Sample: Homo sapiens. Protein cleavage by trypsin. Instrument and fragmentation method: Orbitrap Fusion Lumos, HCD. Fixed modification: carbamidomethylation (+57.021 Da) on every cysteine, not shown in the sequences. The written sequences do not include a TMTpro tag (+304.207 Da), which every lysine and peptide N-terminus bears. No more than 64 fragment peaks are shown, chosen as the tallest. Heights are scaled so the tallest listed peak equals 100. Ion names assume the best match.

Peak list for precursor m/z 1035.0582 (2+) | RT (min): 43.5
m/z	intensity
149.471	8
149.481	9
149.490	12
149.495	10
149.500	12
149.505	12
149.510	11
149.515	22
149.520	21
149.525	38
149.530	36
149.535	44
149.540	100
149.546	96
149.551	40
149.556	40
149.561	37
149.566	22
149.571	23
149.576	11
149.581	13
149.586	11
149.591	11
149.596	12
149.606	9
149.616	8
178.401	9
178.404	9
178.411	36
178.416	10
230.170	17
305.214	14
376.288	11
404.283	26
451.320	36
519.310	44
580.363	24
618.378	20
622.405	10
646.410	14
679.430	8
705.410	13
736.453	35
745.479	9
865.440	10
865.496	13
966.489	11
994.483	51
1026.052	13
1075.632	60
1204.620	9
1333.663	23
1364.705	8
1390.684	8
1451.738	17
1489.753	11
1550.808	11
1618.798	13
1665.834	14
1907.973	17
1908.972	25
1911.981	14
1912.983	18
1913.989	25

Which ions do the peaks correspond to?
| m/z | ion |
|---|---|
| 451.320 | y1 |
| 580.363 | y2 |
| 679.430 | y3 |
| 736.453 | y4 |
| 865.496 | y5 |
| 1075.632 | y7 |
| 1364.705 | y9 |
| 1451.738 | y10 |
| 1550.808 | y11 |
| 1665.834 | y12 |
| 404.283 | b1 |
| 519.310 | b2 |
| 618.378 | b3 |
| 705.410 | b4 |
| 865.440 | b5 |
| 994.483 | b6 |
| 1204.620 | b8 |
| 1333.663 | b9 |
| 1390.684 | b10 |
| 1489.753 | b11 |
| 1618.798 | b12 |
| 376.288 | a1 |
| 966.489 | a6 |
| 1026.052 | precursor-H2O++ |
| 305.214 | cleaved tag |

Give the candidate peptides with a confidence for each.
VDVSCEPLEGVEK, probability 99%

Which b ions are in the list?
b1, b2, b3, b4, b5, b6, b8, b9, b10, b11 and b12.

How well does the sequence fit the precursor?
Using the theoretical m/z of 1035.0577, one obtains an error of +0.5 ppm.

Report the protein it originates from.
TP53-binding protein 1 (TP53BP1, Q12888), residues 768 to 780.